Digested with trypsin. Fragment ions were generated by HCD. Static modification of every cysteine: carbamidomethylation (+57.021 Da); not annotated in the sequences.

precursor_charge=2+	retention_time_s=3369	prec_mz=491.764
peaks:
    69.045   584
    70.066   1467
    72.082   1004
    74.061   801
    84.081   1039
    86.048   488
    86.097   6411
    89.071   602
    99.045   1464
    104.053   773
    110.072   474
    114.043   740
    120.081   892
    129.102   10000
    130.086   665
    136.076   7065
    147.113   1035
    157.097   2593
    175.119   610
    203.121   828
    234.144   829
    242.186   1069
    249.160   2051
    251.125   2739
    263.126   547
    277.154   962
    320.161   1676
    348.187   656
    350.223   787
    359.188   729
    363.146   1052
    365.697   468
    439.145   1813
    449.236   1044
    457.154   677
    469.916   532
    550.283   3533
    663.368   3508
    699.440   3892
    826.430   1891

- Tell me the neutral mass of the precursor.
  981.513 Da, from (m/z − 1.00728) × 2.

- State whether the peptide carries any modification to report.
  Yes, carbamylation on the N-terminus.

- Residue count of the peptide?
  Residue count: 8.

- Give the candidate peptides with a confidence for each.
  1) [Carbamyl]-LYLTTNSK [firm, 99%]

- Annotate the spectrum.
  {"y1": 147.113, "y2": 234.144, "y3": 348.187, "y4": 449.236, "y5": 550.283, "y6": 663.368, "y7": 826.430, "b1": 157.097, "b2": 320.161, "y1-NH3": 130.086, "a1": 129.102, "YL-CO internal": 249.160, "YL internal": 277.154, "T immonium": 74.061, "K-NH3 immonium": 84.081, "L/I immonium": 86.097, "Y immonium": 136.076}

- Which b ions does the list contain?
  b1 and b2.

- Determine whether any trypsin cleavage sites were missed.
  No missed sites.

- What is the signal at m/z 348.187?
  m/z 348.187 is labelled y3, which refers to the last 3 residues (NSK), charge 1+.